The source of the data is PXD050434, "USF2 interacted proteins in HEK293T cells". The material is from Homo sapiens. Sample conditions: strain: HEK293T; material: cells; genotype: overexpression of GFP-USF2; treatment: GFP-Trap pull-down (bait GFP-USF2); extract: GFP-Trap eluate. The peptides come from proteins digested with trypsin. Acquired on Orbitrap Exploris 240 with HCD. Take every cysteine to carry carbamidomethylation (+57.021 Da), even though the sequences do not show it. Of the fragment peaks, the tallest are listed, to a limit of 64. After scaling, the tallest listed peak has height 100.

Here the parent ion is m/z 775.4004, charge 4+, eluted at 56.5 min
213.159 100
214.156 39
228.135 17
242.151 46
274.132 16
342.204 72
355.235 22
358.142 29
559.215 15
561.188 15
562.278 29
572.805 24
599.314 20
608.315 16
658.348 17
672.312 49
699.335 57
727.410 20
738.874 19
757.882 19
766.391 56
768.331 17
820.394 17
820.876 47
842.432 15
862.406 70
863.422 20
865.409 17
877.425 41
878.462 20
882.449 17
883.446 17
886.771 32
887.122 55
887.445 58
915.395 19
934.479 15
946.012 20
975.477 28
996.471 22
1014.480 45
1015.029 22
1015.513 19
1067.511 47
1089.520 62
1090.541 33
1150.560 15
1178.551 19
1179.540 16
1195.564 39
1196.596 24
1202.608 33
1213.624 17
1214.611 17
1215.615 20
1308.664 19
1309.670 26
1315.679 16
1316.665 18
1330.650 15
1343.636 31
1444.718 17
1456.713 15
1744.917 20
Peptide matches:
* LVEVPMELCHFVSLEILNLYHNCIR 99%
PTMs: only the fixed ones
Calculated monoisotopic mass: 3097.5551 Da
Cleavages seen: 13 of 24
Protein's organism: Homo sapiens
Fragment assignments: b2 213.159, b3 342.204, y6 862.406, y8 1089.520, y5 699.335, y9 1202.608, y21^3+ 886.771, y4 562.278, int(PME) 358.142, y7 975.477, y19^2+ 1215.615, y15^2+ 946.012, b15-H2O^2+ 883.446, y11 1444.718, y10^2+ 658.348, y10 1315.679